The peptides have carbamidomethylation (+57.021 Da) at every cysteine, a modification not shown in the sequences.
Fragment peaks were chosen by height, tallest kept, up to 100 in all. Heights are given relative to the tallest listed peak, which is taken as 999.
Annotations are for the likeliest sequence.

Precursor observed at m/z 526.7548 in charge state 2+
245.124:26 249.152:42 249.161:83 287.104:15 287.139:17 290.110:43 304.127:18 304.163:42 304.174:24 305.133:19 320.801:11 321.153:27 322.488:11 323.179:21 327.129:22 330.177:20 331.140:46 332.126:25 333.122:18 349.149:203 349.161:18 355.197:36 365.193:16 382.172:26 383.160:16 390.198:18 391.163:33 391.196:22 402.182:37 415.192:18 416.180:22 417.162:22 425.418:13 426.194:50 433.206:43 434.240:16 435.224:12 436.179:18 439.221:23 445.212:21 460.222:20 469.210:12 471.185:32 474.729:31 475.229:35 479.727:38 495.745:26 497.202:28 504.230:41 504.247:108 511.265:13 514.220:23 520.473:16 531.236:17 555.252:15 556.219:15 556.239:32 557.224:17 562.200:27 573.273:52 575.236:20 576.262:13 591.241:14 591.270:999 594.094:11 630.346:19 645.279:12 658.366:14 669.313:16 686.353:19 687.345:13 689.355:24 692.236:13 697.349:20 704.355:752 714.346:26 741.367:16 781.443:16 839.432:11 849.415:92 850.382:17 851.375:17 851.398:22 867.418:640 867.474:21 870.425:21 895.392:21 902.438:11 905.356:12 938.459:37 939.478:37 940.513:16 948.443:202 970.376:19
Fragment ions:
y2	304.16
y3	433.21
y4	504.25
y5	591.27
y6	704.36
y7	867.42
y8	938.46
b3	349.15
y2-17	287.14
y3-18	415.19
y3-17	416.18
y5-18	573.27
y6-18	686.35
y7-18	849.42
y7-17	850.38
b3-18	331.14
b3-17	332.13
b4-17	445.21
a3	321.15
int SAEE	417.16
int AYLS	435.22
Putative IDs:
* NAYLSAEER (prob. 0.99)
Mass error: +1.5 ppm; Share of listed intensity explained: 64%; Bond coverage: 7 of 8; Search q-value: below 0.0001; Protein: Pantothenate synthetase (panC, Q9A6C8); Location: 191-199; Protein's organism: Caulobacter vibrioides; Neutral mass: 1051.495 Da; Order not shown by the fragments: E8-R9

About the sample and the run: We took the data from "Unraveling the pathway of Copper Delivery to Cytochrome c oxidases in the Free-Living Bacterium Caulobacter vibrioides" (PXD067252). The sample under study is from Caulobacter vibrioides NA1000. Proteins were digested with trypsin. Data acquired on timsTOF Pro.